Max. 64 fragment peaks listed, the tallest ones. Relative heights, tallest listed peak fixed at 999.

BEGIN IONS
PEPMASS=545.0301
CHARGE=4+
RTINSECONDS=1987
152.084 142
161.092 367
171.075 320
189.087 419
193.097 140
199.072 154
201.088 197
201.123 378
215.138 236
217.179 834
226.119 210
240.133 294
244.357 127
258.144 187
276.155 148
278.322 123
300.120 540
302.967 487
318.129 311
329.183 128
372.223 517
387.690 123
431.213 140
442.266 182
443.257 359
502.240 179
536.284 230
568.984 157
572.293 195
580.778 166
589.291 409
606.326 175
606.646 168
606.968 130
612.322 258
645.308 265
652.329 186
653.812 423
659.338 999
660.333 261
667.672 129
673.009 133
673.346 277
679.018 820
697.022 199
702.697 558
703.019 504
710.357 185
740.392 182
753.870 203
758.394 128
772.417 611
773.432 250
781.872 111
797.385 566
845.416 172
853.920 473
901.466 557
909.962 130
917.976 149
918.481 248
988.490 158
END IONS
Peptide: AAAEKLSSLENSSNKNEKEK - 99%
Mods: none; Chemical formula: C89H153N27O36; Precursor error: -2.7 ppm; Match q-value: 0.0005; Source protein: Methylcytosine dioxygenase TET2 (TET2, Q6N021); Order not fixed by the main ion series: A3-E4, N11-K18, E19-K20
Assigned peaks:
258.144 y2-H2O
276.155 y2
329.183 internal-AEK
442.266 internal-AEKL
580.778 y10-NH3^2+
589.291 y10^2+
612.322 y16^3+
645.308 y11-NH3^2+
653.812 y11^2+
679.018 y18^3+
702.697 y19^3+
710.357 y12^2+
740.392 b8-H2O
753.870 y13^2+
758.394 b8
797.385 y14^2+
845.416 y15-NH3^2+
853.920 y15^2+
917.976 y16^2+
918.481 y16^2+ isotope

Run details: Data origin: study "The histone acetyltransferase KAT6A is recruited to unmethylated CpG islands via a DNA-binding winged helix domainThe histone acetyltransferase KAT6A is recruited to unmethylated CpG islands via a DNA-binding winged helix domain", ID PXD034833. Organism: Homo sapiens. Sample conditions: strain: HEK293; material: cells; extract: FLAG immunoprecipitation. Proteolysis: trypsin. Measured on Q Exactive HF (HCD).